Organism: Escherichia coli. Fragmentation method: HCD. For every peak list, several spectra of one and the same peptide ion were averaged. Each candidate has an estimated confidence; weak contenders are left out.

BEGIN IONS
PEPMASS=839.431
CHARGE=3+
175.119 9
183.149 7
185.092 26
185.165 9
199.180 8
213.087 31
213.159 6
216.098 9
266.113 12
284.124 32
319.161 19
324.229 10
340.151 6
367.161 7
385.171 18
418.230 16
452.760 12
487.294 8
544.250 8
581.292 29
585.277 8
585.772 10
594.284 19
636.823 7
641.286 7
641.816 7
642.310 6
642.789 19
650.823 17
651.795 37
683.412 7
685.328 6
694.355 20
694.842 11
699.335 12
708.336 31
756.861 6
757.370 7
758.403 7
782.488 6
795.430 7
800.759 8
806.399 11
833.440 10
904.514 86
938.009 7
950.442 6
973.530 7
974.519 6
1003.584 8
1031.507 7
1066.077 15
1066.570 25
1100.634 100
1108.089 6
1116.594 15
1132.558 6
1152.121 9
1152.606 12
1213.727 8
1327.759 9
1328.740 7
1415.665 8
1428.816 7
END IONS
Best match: DPATGQAHTAHTN(+0.98)LPVPLIYVGDK
Confidence: almost certain
Mods: deamidation on N13 | Chemical formula: C112H174N30O36 | Backbone bonds with an ion: 14 of 23
Fragment assignments: a2 at 185.09; b2 at 213.09; b3-H2O at 266.11; b3 at 284.12; y3 at 319.16; int PLI at 324.23; b4-H2O at 367.16; b4 at 385.17; y4 at 418.23; y8 2+ at 452.76; int PLIY at 487.29; b11 2+ at 544.25; y5 at 581.29; b12-H2O 2+ at 585.77; b7 at 641.29; int PVPLIY at 683.41; p-H2O 3+ at 833.44; y8 at 904.51; b10 at 950.44; y9 at 1003.58; y20 2+ at 1066.57; y10 at 1100.63; y21-H2O 2+ at 1108.09; y22 2+ at 1152.61; y11 at 1213.73; y12 at 1328.74